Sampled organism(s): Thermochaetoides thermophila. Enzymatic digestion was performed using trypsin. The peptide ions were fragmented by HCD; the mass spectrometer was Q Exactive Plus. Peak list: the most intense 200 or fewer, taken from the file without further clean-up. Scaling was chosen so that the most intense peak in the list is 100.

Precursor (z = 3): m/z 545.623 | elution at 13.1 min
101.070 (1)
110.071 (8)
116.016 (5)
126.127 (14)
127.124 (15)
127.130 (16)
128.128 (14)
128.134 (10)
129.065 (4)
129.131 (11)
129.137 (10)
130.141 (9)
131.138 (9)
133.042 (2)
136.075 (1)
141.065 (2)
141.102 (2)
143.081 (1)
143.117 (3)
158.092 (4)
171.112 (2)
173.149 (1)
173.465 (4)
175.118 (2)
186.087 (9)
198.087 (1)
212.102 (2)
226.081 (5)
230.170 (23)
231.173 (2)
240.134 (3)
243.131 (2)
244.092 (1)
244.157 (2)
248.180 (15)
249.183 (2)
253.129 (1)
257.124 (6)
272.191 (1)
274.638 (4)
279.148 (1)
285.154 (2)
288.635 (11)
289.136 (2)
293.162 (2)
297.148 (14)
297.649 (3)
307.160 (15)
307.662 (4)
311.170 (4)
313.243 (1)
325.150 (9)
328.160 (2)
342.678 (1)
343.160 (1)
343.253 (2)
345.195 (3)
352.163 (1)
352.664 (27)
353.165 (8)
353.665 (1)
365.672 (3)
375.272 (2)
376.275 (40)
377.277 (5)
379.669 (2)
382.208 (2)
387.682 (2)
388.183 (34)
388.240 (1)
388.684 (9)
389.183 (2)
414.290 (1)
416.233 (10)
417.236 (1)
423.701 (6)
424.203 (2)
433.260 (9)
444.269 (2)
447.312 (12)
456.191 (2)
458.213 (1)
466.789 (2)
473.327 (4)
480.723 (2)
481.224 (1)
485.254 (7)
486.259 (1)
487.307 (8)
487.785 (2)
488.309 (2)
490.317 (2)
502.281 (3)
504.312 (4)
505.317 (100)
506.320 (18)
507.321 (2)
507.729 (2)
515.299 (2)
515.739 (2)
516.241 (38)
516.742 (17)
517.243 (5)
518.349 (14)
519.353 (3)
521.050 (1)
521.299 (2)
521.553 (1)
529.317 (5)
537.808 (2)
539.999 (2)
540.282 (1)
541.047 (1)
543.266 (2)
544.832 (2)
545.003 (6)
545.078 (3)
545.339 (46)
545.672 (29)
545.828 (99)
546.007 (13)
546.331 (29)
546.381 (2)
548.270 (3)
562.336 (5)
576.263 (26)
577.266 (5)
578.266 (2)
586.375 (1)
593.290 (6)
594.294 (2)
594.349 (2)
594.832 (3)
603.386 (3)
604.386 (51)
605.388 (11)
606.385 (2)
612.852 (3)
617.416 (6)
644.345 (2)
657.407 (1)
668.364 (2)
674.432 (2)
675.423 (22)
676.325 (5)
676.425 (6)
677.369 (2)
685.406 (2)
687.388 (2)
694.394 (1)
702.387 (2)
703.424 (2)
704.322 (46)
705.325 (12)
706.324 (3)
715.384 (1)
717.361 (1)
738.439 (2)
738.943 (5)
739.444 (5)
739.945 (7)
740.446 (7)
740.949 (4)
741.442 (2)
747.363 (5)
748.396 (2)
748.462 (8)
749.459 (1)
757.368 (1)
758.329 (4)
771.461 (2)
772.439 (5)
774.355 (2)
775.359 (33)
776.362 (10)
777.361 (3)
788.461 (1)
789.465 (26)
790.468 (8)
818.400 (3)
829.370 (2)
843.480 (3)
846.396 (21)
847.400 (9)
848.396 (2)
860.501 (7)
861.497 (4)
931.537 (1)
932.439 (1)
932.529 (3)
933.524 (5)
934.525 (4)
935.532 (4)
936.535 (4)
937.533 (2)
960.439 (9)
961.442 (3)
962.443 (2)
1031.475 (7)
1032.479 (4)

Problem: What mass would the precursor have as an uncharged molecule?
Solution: 1633.847 Da; that is (m/z − 1.00728) times 3.

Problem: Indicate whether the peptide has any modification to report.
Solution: Yes - a TMT 6/10/11-plex tag on the N-terminus, carbamidomethylation on C3 and a TMT 6/10/11-plex tag on K11.

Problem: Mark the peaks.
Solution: 376.275 (y1), 505.317 (y2), 604.386 (y3), 675.423 (y4), 789.465 (y5), 860.501 (y6), 931.537 (y7), 345.195 (b1), 416.233 (b2), 576.263 (b3), 704.322 (b4), 775.359 (b5), 846.396 (b6), 960.439 (b7), 1031.475 (b8), 487.307 (y2-H2O), 244.157 (y2-H2O++), 586.375 (y3-H2O), 657.407 (y4-H2O), 771.461 (y5-H2O), 772.439 (y5-NH3), 843.480 (y6-NH3), 521.299 (y8-H2O++), 758.329 (b5-NH3), 829.370 (b6-NH3), 388.240 (a2), 548.270 (a3), 676.325 (a4), 747.363 (a5), 818.400 (a6), 932.439 (a7), 143.081 (AA internal), 143.117 (AV-CO internal), 158.092 (AN-CO internal), 171.112 (AV internal), 186.087 (AN internal), 257.124 (AAN internal), 285.154 (NAV internal), 328.160 (AANA internal), 101.070 (immonium Q), 133.042 (immonium C(cam)), 230.170 (tag ion), 126.127 (tag reporter), 127.124 (tag reporter), 127.130 (tag reporter), 128.128 (tag reporter), 128.134 (tag reporter), 129.131 (tag reporter), 129.137 (tag reporter), 130.141 (tag reporter), 131.138 (tag reporter), 231.173 (tag ion isotope), 377.277 (y1 isotope), 417.236 (b2 isotope), 488.309 (y2-H2O isotope), 506.320 (y2 isotope), 507.321 (y2 2nd isotope), 577.266 (b3 isotope), 578.266 (b3 2nd isotope), 605.388 (y3 isotope), 676.425 (y4 isotope), 705.325 (b4 isotope), 706.324 (b4 2nd isotope), 776.362 (b5 isotope), 777.361 (b5 2nd isotope), 790.468 (y5 isotope), 847.400 (b6 isotope), 848.396 (b6 2nd isotope), 861.497 (y6 isotope), 961.442 (b7 isotope), 962.443 (b7 2nd isotope), 1032.479 (b8 isotope)

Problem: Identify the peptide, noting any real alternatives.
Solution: {"(tmt)-DAC(cam)QAANAVEK(tmt)": 0.99}

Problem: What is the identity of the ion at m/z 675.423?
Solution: Assignment for m/z 675.423: y4, i.e. the last 4 residues (AVEK), charge 1+.

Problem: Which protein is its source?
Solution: Uncharacterized protein (CTHT_0054330, G0SBP7, Chaetomium thermophilum), residues 148 to 158.

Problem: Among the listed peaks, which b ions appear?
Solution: b1, b2, b3, b4, b5, b6, b7 and b8.